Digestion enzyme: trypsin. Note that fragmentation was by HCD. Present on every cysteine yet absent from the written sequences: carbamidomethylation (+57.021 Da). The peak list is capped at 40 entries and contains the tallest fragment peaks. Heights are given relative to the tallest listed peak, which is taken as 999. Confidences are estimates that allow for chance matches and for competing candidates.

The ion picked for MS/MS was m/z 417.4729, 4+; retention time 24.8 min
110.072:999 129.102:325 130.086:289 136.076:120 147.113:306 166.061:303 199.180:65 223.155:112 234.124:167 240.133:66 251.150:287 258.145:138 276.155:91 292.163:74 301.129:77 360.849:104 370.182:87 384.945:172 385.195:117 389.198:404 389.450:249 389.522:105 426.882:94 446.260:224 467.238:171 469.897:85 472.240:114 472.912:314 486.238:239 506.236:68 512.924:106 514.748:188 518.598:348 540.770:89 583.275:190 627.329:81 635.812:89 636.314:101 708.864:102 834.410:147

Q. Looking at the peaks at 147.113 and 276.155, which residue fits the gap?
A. The spacing of 129.042 matches glutamate (E), whose residue mass is 129.043.

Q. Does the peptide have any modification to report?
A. No, there is none to report.

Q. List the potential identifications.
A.
#1 IHYIRTEGNHGLEK [high]

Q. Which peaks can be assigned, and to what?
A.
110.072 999 imm(H)
129.102 325 y1-H2O
130.086 289 y1-NH3
136.076 120 imm(Y)
147.113 306 y1
166.061 303 none
199.180 65 none
223.155 112 a2
234.124 167 none
240.133 66 none
251.150 287 b2
258.145 138 y2-H2O
276.155 91 y2
292.163 74 y5++
301.129 77 HY internal
360.849 104 none
370.182 87 none
384.945 172 none
385.195 117 none
389.198 404 y13++++
389.450 249 y13++++ 13C
389.522 105 none
426.882 94 b11+++
446.260 224 y4
467.238 171 none
469.897 85 none
472.240 114 none
472.912 314 y12+++
486.238 239 none
506.236 68 none
512.924 106 none
514.748 188 none
518.598 348 y13+++
540.770 89 none
583.275 190 none
627.329 81 y11++
635.812 89 none
636.314 101 none
708.864 102 y12++
834.410 147 none